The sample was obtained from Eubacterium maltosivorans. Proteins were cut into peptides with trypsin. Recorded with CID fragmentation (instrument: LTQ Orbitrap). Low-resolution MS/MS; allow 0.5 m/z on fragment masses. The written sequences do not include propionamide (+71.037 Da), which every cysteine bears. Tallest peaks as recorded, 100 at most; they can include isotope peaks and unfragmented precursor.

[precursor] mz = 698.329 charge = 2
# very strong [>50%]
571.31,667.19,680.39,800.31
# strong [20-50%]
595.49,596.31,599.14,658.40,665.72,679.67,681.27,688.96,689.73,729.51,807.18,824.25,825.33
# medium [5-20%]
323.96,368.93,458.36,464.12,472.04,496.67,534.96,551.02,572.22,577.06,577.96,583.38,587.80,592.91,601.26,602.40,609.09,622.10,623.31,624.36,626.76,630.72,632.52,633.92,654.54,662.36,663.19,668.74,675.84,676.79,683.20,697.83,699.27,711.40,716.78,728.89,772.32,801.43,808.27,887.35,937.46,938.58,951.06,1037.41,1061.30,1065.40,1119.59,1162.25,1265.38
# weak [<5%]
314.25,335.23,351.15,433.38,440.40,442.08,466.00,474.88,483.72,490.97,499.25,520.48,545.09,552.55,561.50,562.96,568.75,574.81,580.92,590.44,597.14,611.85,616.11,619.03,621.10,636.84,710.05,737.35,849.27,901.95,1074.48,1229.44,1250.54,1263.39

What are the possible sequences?
DDKVISAASCTTN (0.99)

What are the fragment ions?
| m/z | ion |
|---|---|
| 335.23 | y(3) |
| 458.36 | b(4) |
| 571.31 | b(5) |
| 572.22 | b(5) isotope |
| 658.40 | b(6) |
| 667.19 | y(6) |
| 711.40 | b(7)-H2O |
| 729.51 | b(7) |
| 800.31 | b(8) |
| 801.43 | b(8) isotope |
| 825.33 | y(8) |
| 887.35 | b(9) |
| 1037.41 | y(10) |
| 1061.30 | b(10) |

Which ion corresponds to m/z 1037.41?
You are looking at y(10) at m/z 1037.41, which corresponds to the last 10 residues (VISAASCTTN), charge 1+.

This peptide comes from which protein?
Glyceraldehyde-3-phosphate dehydrogenase (gap, A0A4P9CD46), residues 144 to 156.